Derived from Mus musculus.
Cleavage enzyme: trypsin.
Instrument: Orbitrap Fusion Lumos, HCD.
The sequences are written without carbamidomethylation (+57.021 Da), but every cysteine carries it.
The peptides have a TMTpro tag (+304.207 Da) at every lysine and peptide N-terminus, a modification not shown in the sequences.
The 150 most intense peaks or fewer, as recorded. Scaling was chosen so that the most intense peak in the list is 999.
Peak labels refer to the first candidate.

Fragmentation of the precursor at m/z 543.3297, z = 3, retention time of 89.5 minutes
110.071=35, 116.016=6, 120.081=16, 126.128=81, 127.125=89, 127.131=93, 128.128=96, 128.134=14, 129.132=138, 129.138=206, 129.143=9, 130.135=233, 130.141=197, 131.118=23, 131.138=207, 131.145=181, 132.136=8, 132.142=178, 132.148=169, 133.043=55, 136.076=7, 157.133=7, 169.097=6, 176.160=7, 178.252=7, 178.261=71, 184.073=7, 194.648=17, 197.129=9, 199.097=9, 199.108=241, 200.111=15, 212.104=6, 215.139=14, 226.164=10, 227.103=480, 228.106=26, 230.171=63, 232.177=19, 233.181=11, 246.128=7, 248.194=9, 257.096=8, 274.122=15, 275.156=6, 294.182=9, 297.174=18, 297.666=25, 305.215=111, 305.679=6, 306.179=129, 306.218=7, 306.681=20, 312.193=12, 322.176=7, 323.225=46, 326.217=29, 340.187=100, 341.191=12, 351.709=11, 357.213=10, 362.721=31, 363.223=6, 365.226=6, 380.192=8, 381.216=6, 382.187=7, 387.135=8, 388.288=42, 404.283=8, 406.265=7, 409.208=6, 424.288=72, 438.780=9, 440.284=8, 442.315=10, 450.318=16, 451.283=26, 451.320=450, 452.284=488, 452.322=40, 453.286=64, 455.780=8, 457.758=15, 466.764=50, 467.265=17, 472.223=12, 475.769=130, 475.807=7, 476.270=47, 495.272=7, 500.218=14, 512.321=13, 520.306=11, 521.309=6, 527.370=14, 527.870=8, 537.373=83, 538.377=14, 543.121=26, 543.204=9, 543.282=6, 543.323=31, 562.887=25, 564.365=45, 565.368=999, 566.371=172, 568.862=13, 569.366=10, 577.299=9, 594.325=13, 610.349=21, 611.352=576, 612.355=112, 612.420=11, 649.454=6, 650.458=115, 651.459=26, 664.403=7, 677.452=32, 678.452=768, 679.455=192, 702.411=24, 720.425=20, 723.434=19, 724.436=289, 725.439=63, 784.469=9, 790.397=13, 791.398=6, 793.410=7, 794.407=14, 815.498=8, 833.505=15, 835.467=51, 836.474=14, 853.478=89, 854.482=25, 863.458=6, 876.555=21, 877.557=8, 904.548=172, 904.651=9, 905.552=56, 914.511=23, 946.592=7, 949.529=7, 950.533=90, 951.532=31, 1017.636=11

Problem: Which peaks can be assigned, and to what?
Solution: [(451.320, "y1"), (226.164, "y1^2"), (611.352, "y2"), (306.179, "y2^2"), (724.436, "y3"), (362.721, "y3^2"), (853.478, "y4"), (950.533, "y5"), (475.769, "y5^2"), (452.284, "b1"), (565.368, "b2"), (678.452, "b3"), (904.548, "b5"), (1017.636, "b6"), (594.325, "y2-NH3"), (297.666, "y2-NH3^2"), (835.467, "y4-H2O"), (466.764, "y5-H2O^2"), (424.288, "a1"), (537.373, "a2"), (650.458, "a3"), (876.555, "a5"), (199.108, "internal PE-CO"), (227.103, "internal PE"), (246.128, "internal LC-CO"), (274.122, "internal LC"), (322.176, "internal IPE-H2O"), (340.187, "internal IPE"), (500.218, "internal PELC"), (120.081, "immonium F"), (133.043, "immonium C(cam)"), (305.215, "intact tag"), (126.128, "tag reporter"), (127.125, "tag reporter"), (127.131, "tag reporter"), (128.128, "tag reporter"), (128.134, "tag reporter"), (129.132, "tag reporter"), (129.138, "tag reporter"), (129.143, "tag reporter"), (130.135, "tag reporter"), (130.141, "tag reporter"), (131.138, "tag reporter"), (131.145, "tag reporter"), (132.136, "tag reporter"), (132.142, "tag reporter"), (132.148, "tag reporter"), (200.111, "internal PE-CO iso1"), (228.106, "internal PE iso1"), (306.218, "intact tag iso1"), (306.681, "y2^2 iso1"), (341.191, "internal IPE iso1"), (363.223, "y3^2 iso1"), (452.322, "y1 iso1"), (453.286, "b1 iso1"), (467.265, "y5-H2O^2 iso1"), (476.270, "y5^2 iso1"), (538.377, "a2 iso1"), (566.371, "b2 iso1"), (612.355, "y2 iso1"), (651.459, "a3 iso1"), (679.455, "b3 iso1"), (725.439, "y3 iso1"), (836.474, "y4-H2O iso1"), (854.482, "y4 iso1"), (877.557, "a5 iso1"), (905.552, "b5 iso1"), (951.532, "y5 iso1")]

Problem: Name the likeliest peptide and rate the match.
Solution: FLIPELCK
Certainty: 99%

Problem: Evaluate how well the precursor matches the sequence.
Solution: From the calculated m/z, 543.3294, an error of +0.5 ppm follows.

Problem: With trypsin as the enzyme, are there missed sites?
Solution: Zero missed sites.

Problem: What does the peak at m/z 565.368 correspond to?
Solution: Ion b2 is the peak at m/z 565.368: the first 2 residues (FL), charge 1+.

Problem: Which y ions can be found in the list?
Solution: y1, y2, y3, y4 and y5.